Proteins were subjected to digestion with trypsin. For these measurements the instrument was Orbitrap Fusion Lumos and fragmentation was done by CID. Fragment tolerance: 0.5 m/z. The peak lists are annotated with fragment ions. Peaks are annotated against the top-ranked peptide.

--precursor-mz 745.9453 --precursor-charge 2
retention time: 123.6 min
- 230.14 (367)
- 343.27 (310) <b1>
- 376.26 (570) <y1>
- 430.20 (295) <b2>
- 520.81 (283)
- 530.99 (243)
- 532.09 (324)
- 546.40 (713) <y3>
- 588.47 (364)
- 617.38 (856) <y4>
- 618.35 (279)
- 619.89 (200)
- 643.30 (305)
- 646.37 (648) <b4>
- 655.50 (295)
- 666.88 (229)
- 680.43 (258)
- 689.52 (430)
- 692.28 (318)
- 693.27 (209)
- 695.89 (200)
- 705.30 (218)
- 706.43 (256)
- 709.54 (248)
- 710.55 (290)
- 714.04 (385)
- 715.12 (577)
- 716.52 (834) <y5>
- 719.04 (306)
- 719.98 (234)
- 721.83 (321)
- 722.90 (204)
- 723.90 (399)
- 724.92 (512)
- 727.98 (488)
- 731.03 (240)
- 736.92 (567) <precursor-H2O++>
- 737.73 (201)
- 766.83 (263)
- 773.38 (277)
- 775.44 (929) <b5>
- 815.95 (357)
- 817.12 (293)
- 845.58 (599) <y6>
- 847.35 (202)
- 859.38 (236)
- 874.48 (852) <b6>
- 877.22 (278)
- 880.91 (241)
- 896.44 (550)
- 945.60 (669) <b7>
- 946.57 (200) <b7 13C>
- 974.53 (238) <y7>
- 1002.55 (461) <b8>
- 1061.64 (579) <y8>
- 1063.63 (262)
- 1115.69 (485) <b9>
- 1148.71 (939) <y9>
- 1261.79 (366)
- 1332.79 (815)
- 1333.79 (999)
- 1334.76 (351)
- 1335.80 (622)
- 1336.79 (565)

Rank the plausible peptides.
[TMT6plex]-LSSEEVAGLK[TMT6plex], almost certain, 99%

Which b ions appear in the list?
b1, b2, b4, b5, b6, b7, b8 and b9.